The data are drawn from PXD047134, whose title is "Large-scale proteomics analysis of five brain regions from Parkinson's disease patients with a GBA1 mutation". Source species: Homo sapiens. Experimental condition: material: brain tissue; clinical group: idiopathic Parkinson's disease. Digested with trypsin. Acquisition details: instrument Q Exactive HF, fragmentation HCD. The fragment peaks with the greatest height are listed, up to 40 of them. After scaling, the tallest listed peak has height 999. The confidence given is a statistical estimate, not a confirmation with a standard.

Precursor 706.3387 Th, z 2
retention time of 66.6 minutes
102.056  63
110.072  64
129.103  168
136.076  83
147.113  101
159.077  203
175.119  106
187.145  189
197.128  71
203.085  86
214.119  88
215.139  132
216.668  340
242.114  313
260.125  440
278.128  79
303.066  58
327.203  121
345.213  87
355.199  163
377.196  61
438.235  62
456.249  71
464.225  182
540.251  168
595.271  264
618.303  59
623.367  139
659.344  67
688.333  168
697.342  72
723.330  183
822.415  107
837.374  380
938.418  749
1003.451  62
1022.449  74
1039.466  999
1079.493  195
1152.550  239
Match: TGTLTTNQMSVCR (prob. 0.99)
Theoretical neutral mass: 1410.6595 Da
Error: +2.3 ppm
Bonds covered: 11 of 12
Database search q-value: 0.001
Observed mass: 1410.663 Da
What each peak is:
1039.47,y9+
938.42,y8+
260.13,b3+
837.37,y7+
242.11,b3-H2O+
595.27,y5+
1152.55,y10+
159.08,b2+
187.15,internal-TL-CO
723.33,y6+
464.23,y4+
355.20,b4-H2O+
215.14,internal-TL
175.12,y1+
203.09,internal-VC
278.13,y2+
1022.45,y9-NH3+
456.25,b5-H2O+
197.13,internal-TL-H2O
377.20,y3+
618.30,y11-H2O++